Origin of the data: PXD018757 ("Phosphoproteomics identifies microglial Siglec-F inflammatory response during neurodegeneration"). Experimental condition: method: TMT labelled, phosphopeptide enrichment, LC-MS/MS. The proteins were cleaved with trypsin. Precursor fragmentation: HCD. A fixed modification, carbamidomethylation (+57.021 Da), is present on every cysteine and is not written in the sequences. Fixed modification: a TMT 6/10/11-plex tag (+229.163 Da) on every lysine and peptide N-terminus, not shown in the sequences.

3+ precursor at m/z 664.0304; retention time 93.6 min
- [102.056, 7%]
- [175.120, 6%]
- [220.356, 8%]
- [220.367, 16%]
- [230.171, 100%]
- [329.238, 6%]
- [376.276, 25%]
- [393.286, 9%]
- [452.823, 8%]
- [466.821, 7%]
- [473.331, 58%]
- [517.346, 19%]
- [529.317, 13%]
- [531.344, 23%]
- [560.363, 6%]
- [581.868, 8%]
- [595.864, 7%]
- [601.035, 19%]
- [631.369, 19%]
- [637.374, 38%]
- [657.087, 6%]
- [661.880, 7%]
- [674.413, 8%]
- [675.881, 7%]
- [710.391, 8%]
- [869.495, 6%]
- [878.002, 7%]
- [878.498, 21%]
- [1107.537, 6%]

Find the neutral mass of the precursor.
1989.069 Da = 3 × (m/z − 1.00728).

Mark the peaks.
{"230.171": "intact tag", "473.331": "y2", "376.276": "y1", "531.344": "b5(2+)", "631.369": "parent-H3PO4(3+)", "393.286": "b3(2+)", "710.391": "b8-H3PO4(2+)", "675.881": "b7(2+)", "466.821": "b4(2+)", "102.056": "E immonium", "595.864": "b6(2+)", "1107.537": "y7-H3PO4", "329.238": "b1"}

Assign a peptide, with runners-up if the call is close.
VKVFEECS[Phospho]PK
Match confidence: near certain, 99%

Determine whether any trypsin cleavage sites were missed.
The enzyme failed to cut after K2, giving a count of 1.

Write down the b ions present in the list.
b1, b3, b4, b5, b6 and b7.

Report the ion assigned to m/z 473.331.
Identity of m/z 473.331: y2 - the last 2 residues (PK), charge 1+.

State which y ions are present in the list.
y1 and y2.